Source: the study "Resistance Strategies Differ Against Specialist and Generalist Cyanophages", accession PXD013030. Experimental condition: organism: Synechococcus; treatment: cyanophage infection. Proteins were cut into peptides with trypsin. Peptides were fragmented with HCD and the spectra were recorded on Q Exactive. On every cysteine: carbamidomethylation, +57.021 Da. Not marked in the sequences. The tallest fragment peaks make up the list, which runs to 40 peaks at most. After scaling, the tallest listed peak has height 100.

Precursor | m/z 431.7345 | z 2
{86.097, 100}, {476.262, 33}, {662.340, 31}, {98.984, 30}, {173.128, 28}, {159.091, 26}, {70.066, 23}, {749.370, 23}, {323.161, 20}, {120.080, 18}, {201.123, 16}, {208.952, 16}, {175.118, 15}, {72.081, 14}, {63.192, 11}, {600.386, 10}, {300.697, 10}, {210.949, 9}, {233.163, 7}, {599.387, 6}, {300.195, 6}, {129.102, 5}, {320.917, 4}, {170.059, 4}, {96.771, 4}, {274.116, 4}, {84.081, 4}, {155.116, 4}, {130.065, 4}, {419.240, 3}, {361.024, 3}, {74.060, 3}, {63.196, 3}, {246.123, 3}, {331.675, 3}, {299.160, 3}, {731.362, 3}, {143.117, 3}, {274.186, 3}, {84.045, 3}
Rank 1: LSWGLMR (confidence 0.99)
Mods: none | Molecular formula: C39H63N11O9S | Monoisotopic mass: 861.4531 Da | Mass error: +1.6 ppm | Bond coverage: 5 of 6 | Precursor neutral mass: 861.454 Da
Assignments: 175.118 is y1, 419.240 is y3, 476.262 is y4, 662.340 is y5, 331.675 is y5++, 749.370 is y6, 201.123 is b2, 323.161 is y5-NH3++, 731.362 is y6-H2O, 173.128 is a2, 246.123 is internal-SW-CO, 274.116 is internal-SW, 86.097 is imm L/I, 159.091 is imm W